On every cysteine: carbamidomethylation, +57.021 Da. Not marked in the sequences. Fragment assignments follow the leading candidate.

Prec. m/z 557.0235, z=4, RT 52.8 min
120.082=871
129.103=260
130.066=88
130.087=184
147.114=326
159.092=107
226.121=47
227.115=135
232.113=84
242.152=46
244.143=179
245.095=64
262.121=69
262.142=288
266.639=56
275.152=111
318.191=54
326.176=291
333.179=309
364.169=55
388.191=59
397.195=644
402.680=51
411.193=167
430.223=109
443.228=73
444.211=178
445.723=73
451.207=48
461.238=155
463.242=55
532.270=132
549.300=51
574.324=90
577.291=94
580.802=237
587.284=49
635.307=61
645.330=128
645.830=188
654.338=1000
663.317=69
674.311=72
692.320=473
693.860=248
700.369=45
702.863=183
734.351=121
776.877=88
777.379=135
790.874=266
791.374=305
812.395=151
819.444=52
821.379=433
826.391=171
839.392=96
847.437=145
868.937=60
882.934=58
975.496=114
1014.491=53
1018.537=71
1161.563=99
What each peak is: F immonium 120.082 | y1-H2O 129.103 | y1-NH3 130.087 | y1 147.114 | W immonium 159.092 | b2-NH3 227.115 | internal-LQ 242.152 | b2 244.143 | internal-FD[-18.0106] 245.095 | y2 262.142 | y3 333.179 | b6-NH3^2+ 402.680 | b6^2+ 411.193 | b3 430.223 | y4-H2O 443.228 | y4-NH3 444.211 | b7-NH3^2+ 451.207 | y4 461.238 | a4 549.300 | y5 574.324 | b4 577.291 | y10^2+ 580.802 | y11-H2O^2+ 645.330 | y11-NH3^2+ 645.830 | y11^2+ 654.338 | b5 674.311 | y12-H2O^2+ 693.860 | y12^2+ 702.863 | b12^2+ 790.874 | b12^2+ 13C 791.374 | b6 821.379 | b13^2+ 826.391 | b14^2+ 882.934
Putative IDs: {"SRWFD[-18.0106]FPFTREEALQADK": "toss-up", "SRWFDFPFT[-18.0106]REEALQADK": "long shot"}
The fragments leave the site open.
Precursor neutral mass: 2224.065 Da

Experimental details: The proteins were cleaved with trypsin. Spectra from Orbitrap Exploris 480, fragmentation method HCD.